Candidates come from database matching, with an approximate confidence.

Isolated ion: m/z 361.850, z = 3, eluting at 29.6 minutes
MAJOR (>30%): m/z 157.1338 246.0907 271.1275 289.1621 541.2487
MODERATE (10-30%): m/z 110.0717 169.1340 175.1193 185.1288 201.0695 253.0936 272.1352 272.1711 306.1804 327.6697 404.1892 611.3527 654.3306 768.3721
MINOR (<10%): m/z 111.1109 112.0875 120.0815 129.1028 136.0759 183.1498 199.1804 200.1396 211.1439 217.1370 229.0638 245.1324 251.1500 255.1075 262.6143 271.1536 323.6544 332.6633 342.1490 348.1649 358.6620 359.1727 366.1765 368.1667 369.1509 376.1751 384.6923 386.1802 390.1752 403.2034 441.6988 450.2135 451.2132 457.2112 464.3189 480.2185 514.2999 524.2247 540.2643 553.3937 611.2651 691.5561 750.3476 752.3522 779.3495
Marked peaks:
175.1193  y1 +R
289.1621  y2 +N
404.1892  y3 +N[Deamidated]
541.2487  y4 +H
271.1275  y4^2
654.3306  y5 +L
327.6697  y5^2
768.3721  y6 +N
384.6923  y6^2
450.2135  y7^2 +M
185.1288  b2 +AL
271.1536  y2-H2O
272.1352  y2-NH3
386.1802  y3-H2O
524.2247  y4-NH3
262.6143  y4-NH3^2
376.1751  y6-NH3^2
441.6988  y7-NH3^2
157.1338  a2
217.1370  internal LM-CO
245.1324  internal LM
246.0907  internal MN
251.1500  internal LH
253.0936  internal HN[Deamidated]
359.1727  internal LMN
366.1765  internal LHN[Deamidated]
480.2185  internal NLHN[Deamidated]
110.0717  Imm-H
112.0875  Imm-R-NH3
Proposed sequence: ALMNLHN[Deamidated]NR
Confidence: 99%
Alternatives: none close
Matched intensity: 75%
Order not shown by the fragments: A1-L2

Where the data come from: The origin of the sample is Homo sapiens. Protein digestion was performed with trypsin. Which fragmentation method? HCD.